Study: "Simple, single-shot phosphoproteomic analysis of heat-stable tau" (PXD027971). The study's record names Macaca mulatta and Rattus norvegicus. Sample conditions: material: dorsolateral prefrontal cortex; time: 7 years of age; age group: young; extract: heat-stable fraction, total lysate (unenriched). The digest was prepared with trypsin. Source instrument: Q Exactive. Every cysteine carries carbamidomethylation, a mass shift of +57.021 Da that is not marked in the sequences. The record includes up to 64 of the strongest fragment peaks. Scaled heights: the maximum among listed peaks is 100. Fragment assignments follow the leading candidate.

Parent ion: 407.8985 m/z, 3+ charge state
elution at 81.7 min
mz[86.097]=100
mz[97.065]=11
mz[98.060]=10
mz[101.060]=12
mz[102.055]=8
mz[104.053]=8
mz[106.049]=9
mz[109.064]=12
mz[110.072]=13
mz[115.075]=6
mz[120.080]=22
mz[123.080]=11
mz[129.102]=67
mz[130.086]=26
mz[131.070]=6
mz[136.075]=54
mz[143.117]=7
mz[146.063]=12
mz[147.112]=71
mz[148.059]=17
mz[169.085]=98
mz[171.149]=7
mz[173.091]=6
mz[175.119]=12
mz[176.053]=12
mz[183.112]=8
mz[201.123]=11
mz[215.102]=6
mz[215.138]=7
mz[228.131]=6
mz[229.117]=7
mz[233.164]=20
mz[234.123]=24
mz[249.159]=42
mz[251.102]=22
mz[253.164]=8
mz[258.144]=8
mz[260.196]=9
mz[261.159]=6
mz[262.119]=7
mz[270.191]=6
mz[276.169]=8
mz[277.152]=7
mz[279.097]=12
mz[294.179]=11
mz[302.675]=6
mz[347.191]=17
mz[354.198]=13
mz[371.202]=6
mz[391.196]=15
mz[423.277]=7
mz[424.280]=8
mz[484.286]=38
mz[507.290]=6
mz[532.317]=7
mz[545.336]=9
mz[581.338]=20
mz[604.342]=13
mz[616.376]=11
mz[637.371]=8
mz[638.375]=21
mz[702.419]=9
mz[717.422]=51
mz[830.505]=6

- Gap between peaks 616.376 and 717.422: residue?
  The gap equals 101.046 and corresponds to threonine (T), which has a residue mass of 101.048.

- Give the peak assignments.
  175.119 (y1); 545.336 (y4); 616.376 (y5); 717.422 (y6); 830.505 (y7); 229.117 (b2); 201.123 (a2); 86.097 (imm. L/I); 102.055 (imm. E); 136.075 (imm. Y)

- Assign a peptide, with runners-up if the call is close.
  {"LDYITAEIKR": "secure"}

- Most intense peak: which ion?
  The ion imm. L/I gives the peak at m/z 86.097; it corresponds to the immonium ion of leucine or isoleucine.

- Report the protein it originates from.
  Prefoldin subunit 6 (PFDN6, I0FNG3, Macaca mulatta), residues 80 to 89 (shared; other genes: 1).

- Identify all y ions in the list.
  y1, y4, y5, y6 and y7.